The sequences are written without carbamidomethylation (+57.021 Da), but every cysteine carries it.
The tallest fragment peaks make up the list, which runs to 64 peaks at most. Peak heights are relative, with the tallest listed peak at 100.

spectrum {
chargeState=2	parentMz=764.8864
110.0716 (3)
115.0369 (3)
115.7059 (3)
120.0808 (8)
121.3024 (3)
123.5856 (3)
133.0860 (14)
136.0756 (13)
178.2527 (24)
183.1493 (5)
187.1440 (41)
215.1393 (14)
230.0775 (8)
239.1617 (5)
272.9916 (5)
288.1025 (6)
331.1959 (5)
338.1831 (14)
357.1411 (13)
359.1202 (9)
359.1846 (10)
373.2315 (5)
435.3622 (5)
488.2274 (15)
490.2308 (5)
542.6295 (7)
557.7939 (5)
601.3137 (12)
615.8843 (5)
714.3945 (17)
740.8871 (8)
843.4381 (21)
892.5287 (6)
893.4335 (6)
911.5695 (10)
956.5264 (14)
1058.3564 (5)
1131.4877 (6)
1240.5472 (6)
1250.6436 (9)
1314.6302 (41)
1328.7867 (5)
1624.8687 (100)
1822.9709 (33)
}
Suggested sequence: TLNDELEIIEGM[+15.9949]K[+8.0142] (prob. 99%)
Molecular formula: C58[13C]6H109N13[15N]2O25S | Calculated mass: 1527.7582 Da | Share of listed intensity explained: 38% | Bonds covered: 7 of 12 | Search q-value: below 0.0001 | Species: Homo sapiens
Peaks accounted for: [(187.1440, "a2"), (215.1393, "b2"), (359.1202, "int(NDE)"), (359.1846, "y3"), (488.2274, "y4"), (601.3137, "y5"), (714.3945, "y6"), (843.4381, "y7"), (892.5287, "y8-CH4SO"), (956.5264, "y8"), (1250.6436, "y11-CH4SO"), (1314.6302, "y11")]

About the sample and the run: In terms of species, the sample is from Homo sapiens. Recorded for this sample: strain: Jurkat T cells with heavy-labelled Raji B cells; material: PD-1-OST affinity-purified complexes from cell lysate; extract: Strep-Tactin affinity purification. The protease used was trypsin. Acquisition was done on Orbitrap Fusion Lumos. Peaks come from MaxQuant's processed lists, in which most multiply charged fragments are given as 1+.